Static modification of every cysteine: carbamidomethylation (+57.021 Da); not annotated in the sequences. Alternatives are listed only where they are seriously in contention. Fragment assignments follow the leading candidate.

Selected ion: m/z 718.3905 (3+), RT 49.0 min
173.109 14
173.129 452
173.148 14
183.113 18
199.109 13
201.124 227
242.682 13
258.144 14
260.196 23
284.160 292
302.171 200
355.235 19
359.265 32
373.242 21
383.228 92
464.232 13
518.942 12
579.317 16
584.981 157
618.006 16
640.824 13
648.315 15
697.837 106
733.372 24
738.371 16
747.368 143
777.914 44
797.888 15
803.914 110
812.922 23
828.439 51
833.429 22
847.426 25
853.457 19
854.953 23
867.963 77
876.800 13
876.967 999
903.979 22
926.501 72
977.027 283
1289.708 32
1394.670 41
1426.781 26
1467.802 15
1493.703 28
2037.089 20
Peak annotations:
m/z 260.20: y2+
m/z 359.27: y3+
m/z 1289.71: y11+
m/z 777.91: y14++
m/z 828.44: y15++
m/z 876.97: y16++
m/z 926.50: y17++
m/z 618.01: y17+++
m/z 977.03: y18++
m/z 201.12: b2+
m/z 302.17: b3+
m/z 867.96: y16-H2O++
m/z 183.11: b2-H2O+
m/z 284.16: b3-H2O+
m/z 383.23: b4-H2O+
m/z 173.13: a2+
m/z 199.11: int(PT)
Rank 1: TVTVPTGAHSTIREQTDVIK
Estimated confidence: 90%
Theoretical neutral mass: 2152.1488 Da; Error: +0.4 ppm; Protein: CAHS11 (RvY_12773-1, A0A1D1VMX5); Species: Ramazzottius varieornatus; Neutral mass: 2152.150 Da

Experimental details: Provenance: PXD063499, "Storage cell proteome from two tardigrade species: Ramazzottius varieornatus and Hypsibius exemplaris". Organisms in this study: Ramazzottius varieornatus and Hypsibius exemplaris. Recorded for this sample: material: storage cells; treatment: starved 48 h. Cleavage enzyme: trypsin. Setup: Orbitrap Exploris 480, HCD.